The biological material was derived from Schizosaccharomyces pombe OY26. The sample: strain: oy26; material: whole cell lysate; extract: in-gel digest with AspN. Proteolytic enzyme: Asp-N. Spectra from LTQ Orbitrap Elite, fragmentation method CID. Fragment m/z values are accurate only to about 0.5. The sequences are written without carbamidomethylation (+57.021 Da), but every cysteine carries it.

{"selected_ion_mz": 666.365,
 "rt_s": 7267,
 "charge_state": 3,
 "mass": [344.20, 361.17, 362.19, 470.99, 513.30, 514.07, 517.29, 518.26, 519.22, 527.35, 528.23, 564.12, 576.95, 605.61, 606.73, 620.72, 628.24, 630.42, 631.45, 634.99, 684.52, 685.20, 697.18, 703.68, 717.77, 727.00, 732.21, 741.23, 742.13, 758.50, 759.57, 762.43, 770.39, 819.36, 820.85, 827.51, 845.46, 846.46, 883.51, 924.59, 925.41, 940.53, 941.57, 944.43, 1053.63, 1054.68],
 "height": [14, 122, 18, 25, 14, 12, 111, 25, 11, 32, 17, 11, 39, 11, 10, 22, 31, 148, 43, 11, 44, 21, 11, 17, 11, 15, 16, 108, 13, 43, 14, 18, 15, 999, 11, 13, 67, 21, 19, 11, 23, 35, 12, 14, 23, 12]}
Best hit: DEGKNIILGIVSQLRPNM
Confidence in the match: 0.99
Not ruled out: n/a
Explained intensity: 83%
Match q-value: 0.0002
Source protein: Oxysterol-binding protein homolog C23B6.01c (SPCC23B6.01c, Q9UUA1)
Position in protein: 15-32
Measured neutral mass: 1996.073 Da
Residues the ladder does not order: E2-G9, P16-M18
Fragment annotation: 361.17: y3, 362.19: y3+i, 470.99: b9^2, 517.29: y4, 518.26: y4+i, 576.95: b11^2, 628.24: y17^3, 630.42: y5, 631.45: y5+i, 684.52: b13^2, 741.23: b14^2, 758.50: y6, 759.57: y6+i, 819.36: b15^2, 845.46: y7, 846.46: y7+i, 940.53: b9, 941.57: b9+i, 1053.63: b10, 1054.68: b10+i